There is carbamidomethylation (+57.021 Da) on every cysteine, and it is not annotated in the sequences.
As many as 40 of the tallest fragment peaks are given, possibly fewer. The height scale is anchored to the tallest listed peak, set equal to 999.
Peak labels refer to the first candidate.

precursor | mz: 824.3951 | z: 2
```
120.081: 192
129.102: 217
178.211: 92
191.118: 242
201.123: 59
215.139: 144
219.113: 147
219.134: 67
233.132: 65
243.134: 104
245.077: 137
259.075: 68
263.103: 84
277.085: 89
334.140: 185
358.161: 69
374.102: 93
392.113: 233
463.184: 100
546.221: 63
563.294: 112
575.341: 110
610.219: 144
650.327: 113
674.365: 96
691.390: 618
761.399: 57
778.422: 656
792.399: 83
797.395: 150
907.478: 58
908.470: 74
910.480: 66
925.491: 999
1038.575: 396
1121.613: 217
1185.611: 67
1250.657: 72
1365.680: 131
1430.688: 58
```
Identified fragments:
691.39,y6
778.42,y7 +S
925.49,y8 +F
1038.58,y9 +I
1185.61,y10 +M(+15.99)
219.11,b2 +AF
334.14,b3 +D
463.18,b4 +E
610.22,b5 +M(+15.99)
129.10,y1-H2O
674.37,y6-NH3
761.40,y7-NH3
907.48,y8-H2O
908.47,y8-NH3
1121.61,y10-CH4SO
1250.66,y11-CH4SO
1365.68,y12-CH4SO
546.22,b5-CH4SO
191.12,a2
792.40,parent-CH4SO++
245.08,internal-DE
259.08,internal-EM(+15.99)-H2O
263.10,internal-FD
277.09,internal-EM(+15.99)
374.10,internal-DEM(+15.99)-H2O
392.11,internal-DEM(+15.99)
120.08,imm. F
Plausible peptides: {"AFDEM(+15.99)IFSPSGFRK": "99%"}
PTMs: oxidation on M5; Molecular formula: C75H110N18O22S; Calculated mass: 1646.7763 Da; Mass error: -0.4 ppm; Precursor neutral mass: 1646.776 Da; Residues whose order the peaks leave open: A1-F2, P9-K14

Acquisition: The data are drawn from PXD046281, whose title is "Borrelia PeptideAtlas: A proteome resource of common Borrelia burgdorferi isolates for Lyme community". The sample was obtained from Borreliella burgdorferi. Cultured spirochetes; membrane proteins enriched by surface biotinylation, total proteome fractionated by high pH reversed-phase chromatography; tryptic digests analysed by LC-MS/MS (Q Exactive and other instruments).